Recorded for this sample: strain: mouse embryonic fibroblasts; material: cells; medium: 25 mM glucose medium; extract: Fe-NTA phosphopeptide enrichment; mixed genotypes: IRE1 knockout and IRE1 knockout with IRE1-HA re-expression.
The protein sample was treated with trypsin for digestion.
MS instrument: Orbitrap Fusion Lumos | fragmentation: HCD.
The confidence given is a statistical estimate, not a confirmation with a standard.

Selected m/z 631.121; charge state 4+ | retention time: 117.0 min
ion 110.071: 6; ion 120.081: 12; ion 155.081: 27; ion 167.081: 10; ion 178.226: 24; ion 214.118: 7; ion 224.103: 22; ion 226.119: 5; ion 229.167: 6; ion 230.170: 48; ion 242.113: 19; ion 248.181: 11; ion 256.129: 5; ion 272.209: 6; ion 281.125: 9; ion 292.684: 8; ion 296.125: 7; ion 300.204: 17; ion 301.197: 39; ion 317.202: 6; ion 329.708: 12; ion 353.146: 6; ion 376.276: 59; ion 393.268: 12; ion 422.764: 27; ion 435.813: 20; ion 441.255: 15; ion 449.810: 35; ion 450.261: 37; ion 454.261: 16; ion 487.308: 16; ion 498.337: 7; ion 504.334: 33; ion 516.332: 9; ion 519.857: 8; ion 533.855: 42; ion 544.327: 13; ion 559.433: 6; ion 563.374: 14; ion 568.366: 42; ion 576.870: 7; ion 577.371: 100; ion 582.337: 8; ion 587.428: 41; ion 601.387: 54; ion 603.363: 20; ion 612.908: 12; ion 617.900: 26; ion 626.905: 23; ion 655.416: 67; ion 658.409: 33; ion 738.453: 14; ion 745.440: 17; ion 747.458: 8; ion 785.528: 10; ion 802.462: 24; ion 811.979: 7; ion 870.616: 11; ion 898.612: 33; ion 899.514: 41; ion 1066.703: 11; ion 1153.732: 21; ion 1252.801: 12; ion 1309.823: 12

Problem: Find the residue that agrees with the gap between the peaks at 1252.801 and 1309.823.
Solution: Spacing 57.022 -> glycine (G), residue mass 57.021.

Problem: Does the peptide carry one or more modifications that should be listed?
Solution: Yes, a TMT 6/10/11-plex tag on the N-terminus, a TMT 6/10/11-plex tag on K1 and a TMT 6/10/11-plex tag on K19.

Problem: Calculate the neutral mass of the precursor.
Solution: With 1.00728 as the proton mass, (m/z − 1.00728) × 4 = 2520.455 Da.

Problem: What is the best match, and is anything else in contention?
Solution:
#1 (tmt)-K(tmt)PTLPASVGPSEPGSGPQK(tmt) (99%)

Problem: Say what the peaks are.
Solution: 155.081 (int. GP) | 224.103 (int. GPS-H2O) | 226.119 (int. PQ) | 230.170 (tag ion) | 242.113 (int. GPS) | 256.129 (int. PAS) | 292.684 (y3-NH3++) | 301.197 (y3++) | 329.708 (y4++) | 376.276 (y1+) | 393.268 (b3++) | 441.255 (y7-H2O++) | 449.810 (b4++) | 450.261 (y7++) | 487.308 (y2-NH3+) | 498.337 (b5++) | 504.334 (y2+) | 533.855 (b6++) | 559.433 (a1+) | 568.366 (b7-H2O++) | 577.371 (b7++) | 587.428 (b1+) | 601.387 (y3+) | 617.900 (b8-H2O++) | 626.905 (b8++) | 655.416 (b9++) | 658.409 (y4+) | 738.453 (b11-H2O++) | 745.440 (y5+) | 747.458 (b11++) | 785.528 (b3+) | 802.462 (y6+) | 811.979 (b12++) | 870.616 (a4+) | 898.612 (b4+) | 899.514 (y7+) | 1066.703 (b6+) | 1153.732 (b7+) | 1252.801 (b8+) | 1309.823 (b9+)

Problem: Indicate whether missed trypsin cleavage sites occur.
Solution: There are none.

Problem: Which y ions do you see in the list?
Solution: y1, y2, y3, y4, y5, y6 and y7.

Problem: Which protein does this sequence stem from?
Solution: HCLS1-binding protein 3 (Hs1bp3, Q3TC93), residues 347 to 365.

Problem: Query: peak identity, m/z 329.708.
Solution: The annotation at m/z 329.708 is y4++, which stands for the last 4 residues (GPQK), charge 2+.